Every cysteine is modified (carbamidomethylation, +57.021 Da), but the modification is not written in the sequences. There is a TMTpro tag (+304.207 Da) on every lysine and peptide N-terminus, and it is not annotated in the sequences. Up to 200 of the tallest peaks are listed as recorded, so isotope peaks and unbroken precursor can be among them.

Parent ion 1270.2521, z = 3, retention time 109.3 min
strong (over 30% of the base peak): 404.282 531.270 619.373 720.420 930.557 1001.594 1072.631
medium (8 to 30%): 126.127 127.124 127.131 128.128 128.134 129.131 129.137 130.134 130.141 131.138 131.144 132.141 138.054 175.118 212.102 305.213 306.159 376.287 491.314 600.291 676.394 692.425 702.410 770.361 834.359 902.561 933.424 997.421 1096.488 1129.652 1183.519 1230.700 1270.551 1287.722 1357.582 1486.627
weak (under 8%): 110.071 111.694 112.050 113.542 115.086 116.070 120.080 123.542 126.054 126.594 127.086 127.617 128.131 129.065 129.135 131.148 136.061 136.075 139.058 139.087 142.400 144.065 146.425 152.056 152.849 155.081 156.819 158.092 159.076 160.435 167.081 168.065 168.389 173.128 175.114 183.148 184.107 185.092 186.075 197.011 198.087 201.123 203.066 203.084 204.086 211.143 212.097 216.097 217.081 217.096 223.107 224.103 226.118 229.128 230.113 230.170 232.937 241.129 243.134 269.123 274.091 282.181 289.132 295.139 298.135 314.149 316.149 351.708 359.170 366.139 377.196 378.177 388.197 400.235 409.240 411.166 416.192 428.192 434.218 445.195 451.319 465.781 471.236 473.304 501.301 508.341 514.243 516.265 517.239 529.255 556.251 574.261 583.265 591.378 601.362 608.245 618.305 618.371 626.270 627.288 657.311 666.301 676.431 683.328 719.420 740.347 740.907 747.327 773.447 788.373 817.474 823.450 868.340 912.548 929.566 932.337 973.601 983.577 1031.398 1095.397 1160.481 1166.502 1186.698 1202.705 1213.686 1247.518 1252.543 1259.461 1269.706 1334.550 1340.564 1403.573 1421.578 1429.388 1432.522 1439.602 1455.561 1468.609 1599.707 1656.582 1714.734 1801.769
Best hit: VSQTPIAAGTGPNFSLSDLESSSYYSM(ox)S(ph)PGAMR
How sure: 90%
Other candidates: VSQTPIAAGTGPNFSLSDLESSSYYS(ph)M(ox)SPGAMR, 5%
Localization is not certain.
Elemental formula: C154[13C]7H252N39[15N]2O59PS2
Monoisotopic mass: 3807.7334 Da
Explained intensity: 72%
Protein match: Nuclear factor 1 A-type (Nfia, Q02780)
Position in protein: 254-286
Peak assignments (top candidate): 120.080 is imm F; 126.127 is reporter ion; 127.086 is int(GP-CO); 127.124 is reporter ion; 127.131 is reporter ion; 128.128 is reporter ion; 128.131 is reporter ion; 128.134 is reporter ion; 129.065 is int(AG); 129.131 is reporter ion; 129.135 is reporter ion; 129.137 is reporter ion; 130.134 is reporter ion; 130.141 is reporter ion; 131.138 is reporter ion; 131.144 is reporter ion; 131.148 is reporter ion; 132.141 is reporter ion; 136.075 is imm Y; 155.081 is int(GP); 158.092 is y1-NH3; 159.076 is int(GT); 173.128 is int(SL-CO); 175.118 is y1; 183.148 is int(PI-CO); 184.107 is int(PN-CO); 198.087 is int(SQ-H2O); 201.123 is int(SL); 203.066 is int(SD); 203.084 is int(AM); 211.143 is int(PI); 212.102 is int(PN); 216.097 is int(SQ); 217.081 is int(ES); 226.118 is int(PGA); 230.113 is int(QT); 243.134 is int(LE); 269.123 is int(GPN); 282.181 is int(PIA); 289.132 is y2-NH3; 305.213 is intact tag; 306.159 is y2; 316.149 is int(LSD); 359.170 is int(PNF); 376.287 is a1; 377.196 is y3; 404.282 is b1; 416.192 is int(GPNF); 434.218 is y4; 445.195 is int(SDLE); 473.304 is b2-H2O; 491.314 is b2; 514.243 is y5-NH3; 531.270 is y5; 591.378 is a3; 600.291 is y6-H3PO4; 601.362 is b3-H2O; 619.373 is b3; 692.425 is a4; 702.410 is b4-H2O; 720.420 is b4; 747.327 is y7-H3PO4; 817.474 is b5; 834.359 is y8-H3PO4; 868.340 is y8-CH4SO; 902.561 is a6; 912.548 is b6-H2O; 930.557 is b6; 932.337 is y8; 973.601 is a7; 983.577 is b7-H2O; 997.421 is y9-H3PO4; 1001.594 is b7; 1031.398 is y9-CH4SO; 1072.631 is b8; 1095.397 is y9; 1129.652 is b9; 1160.481 is y10-H3PO4; 1202.705 is a10; 1230.700 is b10; 1247.518 is y11-H3PO4; 1287.722 is b11; 1334.550 is y12-H3PO4; 1421.578 is y13-H3PO4; 1432.522 is y12; 1455.561 is y13-CH4SO

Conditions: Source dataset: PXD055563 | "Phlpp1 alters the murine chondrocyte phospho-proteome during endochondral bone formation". Source organism: Mus musculus. Conditions of this sample: material: chondrocytes; extract: phosphopeptide enriched (Fe-NTA); fraction: 12. Digestion enzyme: trypsin. The instrument in this experiment was Orbitrap Fusion Lumos.